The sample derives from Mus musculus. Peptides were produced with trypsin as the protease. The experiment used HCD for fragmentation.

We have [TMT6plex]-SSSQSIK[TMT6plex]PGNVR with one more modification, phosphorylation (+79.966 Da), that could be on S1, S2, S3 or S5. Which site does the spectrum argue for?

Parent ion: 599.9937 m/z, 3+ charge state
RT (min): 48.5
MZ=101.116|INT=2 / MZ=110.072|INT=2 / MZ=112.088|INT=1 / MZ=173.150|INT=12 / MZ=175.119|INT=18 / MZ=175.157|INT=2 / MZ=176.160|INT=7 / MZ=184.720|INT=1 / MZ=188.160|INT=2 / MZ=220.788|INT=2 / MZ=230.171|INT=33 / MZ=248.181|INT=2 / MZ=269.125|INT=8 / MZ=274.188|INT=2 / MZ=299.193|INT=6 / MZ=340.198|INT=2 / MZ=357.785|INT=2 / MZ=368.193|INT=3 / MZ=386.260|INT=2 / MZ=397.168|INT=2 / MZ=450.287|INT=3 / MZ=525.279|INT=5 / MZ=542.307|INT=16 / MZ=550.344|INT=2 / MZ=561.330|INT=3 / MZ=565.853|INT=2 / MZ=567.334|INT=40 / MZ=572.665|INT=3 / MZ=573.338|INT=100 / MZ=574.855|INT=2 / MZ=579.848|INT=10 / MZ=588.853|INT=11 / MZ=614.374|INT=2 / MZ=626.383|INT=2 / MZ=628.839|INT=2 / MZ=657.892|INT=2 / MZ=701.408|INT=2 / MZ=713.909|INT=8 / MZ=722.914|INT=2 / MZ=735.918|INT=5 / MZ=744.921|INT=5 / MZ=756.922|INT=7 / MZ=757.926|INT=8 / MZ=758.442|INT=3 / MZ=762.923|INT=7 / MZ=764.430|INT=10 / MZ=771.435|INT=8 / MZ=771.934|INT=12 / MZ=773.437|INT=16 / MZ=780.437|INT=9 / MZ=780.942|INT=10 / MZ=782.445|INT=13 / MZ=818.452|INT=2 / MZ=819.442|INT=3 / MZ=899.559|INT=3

Site assignment: S1 ([TMT6plex]-S[Phospho]SSQSIK[TMT6plex]PGNVR). Ion(s) b_1 at 397.168 and y_11²⁺ at 701.408: match for S1, no match for S2. The signal assigned to b_1 at 397.168, y_10²⁺ at 657.892 and y_11²⁺ at 701.408 is compatible with S1 and not with S3. Agreement with y_8²⁺ at 550.344, y_10²⁺ at 657.892 and y_11²⁺ at 701.408 is found for S1 but not for S5.

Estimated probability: 95%
Marked peaks: {"y_1": 175.12, "y_2": 274.19, "y_5": 542.31, "y_6": 899.56, "y_6²⁺": 450.29, "y_8²⁺": 550.34, "y_9²⁺": 614.37, "y_10²⁺": 657.89, "y_11²⁺": 701.41, "b_1": 397.17, "b_7²⁺": 628.84, "y_5-NH3": 525.28, "b_7-H3PO4²⁺": 579.85, "b_10-H3PO4²⁺": 713.91, "p-H3PO4³⁺": 567.33, "internal-PGN": 269.13, "internal-PGNV": 368.19, "internal-K[TMT6plex]PGN": 626.38, "imm. R-NH3": 112.09, "whole tag": 230.17}